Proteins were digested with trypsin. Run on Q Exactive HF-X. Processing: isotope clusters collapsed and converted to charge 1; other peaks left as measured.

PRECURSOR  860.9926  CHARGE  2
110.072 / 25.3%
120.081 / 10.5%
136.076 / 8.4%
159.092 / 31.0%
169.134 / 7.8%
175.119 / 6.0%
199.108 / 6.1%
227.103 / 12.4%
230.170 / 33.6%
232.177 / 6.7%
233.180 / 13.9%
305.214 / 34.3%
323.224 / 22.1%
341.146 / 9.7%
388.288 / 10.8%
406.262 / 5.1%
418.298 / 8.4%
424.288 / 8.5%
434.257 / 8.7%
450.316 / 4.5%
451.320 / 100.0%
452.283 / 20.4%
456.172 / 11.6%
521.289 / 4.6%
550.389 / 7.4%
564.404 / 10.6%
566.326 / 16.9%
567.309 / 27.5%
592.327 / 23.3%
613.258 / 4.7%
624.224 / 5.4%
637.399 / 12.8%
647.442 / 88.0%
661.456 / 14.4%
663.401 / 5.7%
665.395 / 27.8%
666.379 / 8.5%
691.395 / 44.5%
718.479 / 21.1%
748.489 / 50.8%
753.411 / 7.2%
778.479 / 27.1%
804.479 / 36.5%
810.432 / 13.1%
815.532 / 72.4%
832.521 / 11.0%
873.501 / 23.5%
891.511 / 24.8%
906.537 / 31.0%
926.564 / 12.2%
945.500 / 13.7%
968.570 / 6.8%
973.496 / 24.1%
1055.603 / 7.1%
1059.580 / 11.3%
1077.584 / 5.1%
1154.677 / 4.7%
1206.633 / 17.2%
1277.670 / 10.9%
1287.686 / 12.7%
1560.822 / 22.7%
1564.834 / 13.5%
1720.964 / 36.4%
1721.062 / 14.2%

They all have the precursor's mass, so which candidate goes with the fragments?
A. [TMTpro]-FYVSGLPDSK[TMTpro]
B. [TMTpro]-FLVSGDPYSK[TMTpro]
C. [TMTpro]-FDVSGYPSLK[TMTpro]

C fits best.

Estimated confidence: 0.99
Interpreted peaks:
mz,ion
451.320,y1
564.404,y2
748.489,y4
968.570,y6
1055.603,y7
1154.677,y8
452.283,b1
567.309,b2
666.379,b3
753.411,b4
810.432,b5
973.496,b6
424.288,a1
945.500,a6
120.081,immonium F
136.076,immonium Y
305.214,whole tag